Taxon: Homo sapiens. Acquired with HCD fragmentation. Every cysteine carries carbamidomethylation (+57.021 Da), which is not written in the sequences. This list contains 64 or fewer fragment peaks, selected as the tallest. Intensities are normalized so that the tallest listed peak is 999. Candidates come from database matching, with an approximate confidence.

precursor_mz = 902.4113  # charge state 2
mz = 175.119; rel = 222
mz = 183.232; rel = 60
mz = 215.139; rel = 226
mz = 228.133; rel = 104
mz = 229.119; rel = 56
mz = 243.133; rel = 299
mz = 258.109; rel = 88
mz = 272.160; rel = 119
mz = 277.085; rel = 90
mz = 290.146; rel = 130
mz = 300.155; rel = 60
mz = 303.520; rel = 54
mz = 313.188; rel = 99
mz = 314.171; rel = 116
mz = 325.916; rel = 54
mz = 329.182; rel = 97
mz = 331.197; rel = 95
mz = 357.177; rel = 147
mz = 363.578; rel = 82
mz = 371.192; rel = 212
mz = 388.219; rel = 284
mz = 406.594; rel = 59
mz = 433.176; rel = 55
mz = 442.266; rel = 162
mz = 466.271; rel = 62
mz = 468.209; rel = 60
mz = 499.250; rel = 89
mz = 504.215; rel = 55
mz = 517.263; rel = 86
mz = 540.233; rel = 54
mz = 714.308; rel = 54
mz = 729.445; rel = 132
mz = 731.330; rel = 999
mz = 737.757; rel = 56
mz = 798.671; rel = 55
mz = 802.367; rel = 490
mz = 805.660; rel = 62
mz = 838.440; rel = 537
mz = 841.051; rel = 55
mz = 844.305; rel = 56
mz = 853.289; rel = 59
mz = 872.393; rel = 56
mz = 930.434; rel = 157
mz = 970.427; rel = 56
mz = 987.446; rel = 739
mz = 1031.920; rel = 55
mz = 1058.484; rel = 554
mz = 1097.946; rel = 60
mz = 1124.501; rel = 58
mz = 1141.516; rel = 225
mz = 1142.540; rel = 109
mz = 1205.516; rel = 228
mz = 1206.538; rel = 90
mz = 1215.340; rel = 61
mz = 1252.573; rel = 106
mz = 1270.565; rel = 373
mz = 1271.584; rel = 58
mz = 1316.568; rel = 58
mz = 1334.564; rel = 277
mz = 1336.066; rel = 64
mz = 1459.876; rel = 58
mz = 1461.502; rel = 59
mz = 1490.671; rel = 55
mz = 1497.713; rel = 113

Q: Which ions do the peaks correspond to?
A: 175.119 y1 +R, 290.146 y2 +D, 731.330 y6, 802.367 y7 +A, 930.434 y8 +Q, 987.446 y9 +G, 1058.484 y10 +A, 1205.516 y11 +M(+15.99), 1334.564 y12 +E, 243.133 b2 +LE, 314.171 b3 +A, 371.192 b4 +G, 714.308 y6-NH3, 970.427 y9-NH3, 1141.516 y11-CH4SO, 1270.565 y12-CH4SO, 215.139 a2, 228.133 internal-AGV, 229.119 internal-VE, 258.109 internal-QE, 277.085 internal-EM(+15.99), 357.177 internal-EAGV, 433.176 internal-GVEM(+15.99)

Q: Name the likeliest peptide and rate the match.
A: LEAGVEM(+15.99)AGQAPSQEDR
Confidence: high, 99%
Other possibilities: none

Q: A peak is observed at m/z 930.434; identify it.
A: m/z 930.434, ion y8, the last 8 residues (QAPSQEDR), charge 1+.

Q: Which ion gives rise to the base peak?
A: m/z 731.330 is assigned as y6, that is, the last 6 residues (PSQEDR), charge 1+.